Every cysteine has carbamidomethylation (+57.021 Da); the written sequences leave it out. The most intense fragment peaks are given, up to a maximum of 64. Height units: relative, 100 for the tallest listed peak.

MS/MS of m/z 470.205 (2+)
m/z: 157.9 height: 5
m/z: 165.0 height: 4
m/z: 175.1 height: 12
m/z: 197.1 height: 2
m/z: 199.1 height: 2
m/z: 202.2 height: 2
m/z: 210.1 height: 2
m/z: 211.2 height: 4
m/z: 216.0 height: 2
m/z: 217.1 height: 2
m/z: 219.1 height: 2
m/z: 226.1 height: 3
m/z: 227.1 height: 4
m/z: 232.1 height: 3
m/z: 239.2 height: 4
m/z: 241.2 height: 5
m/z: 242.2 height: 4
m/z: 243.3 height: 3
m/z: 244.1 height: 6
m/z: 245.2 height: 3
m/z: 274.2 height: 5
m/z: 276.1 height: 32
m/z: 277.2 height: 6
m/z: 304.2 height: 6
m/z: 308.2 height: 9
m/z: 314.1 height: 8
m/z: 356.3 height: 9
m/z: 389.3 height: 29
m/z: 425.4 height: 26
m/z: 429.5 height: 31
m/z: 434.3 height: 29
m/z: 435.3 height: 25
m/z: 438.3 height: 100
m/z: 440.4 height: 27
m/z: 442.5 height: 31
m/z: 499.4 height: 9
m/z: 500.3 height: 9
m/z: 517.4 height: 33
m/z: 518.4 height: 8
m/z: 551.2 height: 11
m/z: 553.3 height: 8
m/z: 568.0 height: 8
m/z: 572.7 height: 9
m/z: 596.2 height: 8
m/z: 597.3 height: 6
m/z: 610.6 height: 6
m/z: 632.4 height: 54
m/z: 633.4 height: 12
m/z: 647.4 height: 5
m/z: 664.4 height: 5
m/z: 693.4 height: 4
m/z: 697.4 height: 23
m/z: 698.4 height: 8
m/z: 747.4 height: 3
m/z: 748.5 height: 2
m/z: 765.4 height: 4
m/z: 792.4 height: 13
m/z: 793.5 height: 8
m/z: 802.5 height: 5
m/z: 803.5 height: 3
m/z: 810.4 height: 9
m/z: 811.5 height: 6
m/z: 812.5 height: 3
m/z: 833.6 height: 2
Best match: M(ox)CDQLTR 0.99
Chemical formula: C35H62N12O14S2; Monoisotopic mass: 938.3950 Da; Explained intensity: 32%; Observed mass: 938.395 Da
Labelled peaks: 175.1 y1 | 276.1 y2 | 308.2 b2 | 389.3 y3 | 517.4 y4 | 518.4 y4 iso1 | 551.2 b4 | 632.4 y5 | 633.4 y5 iso1 | 664.4 b5 | 747.4 b6-H2O | 765.4 b6 | 792.4 y6 | 793.5 y6 iso1

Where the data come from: Sample source (organism): Arabidopsis thaliana. Protease for the digest: trypsin. Instrument = LTQ Orbitrap Velos. MS2 resolution: low (0.5 m/z tolerance).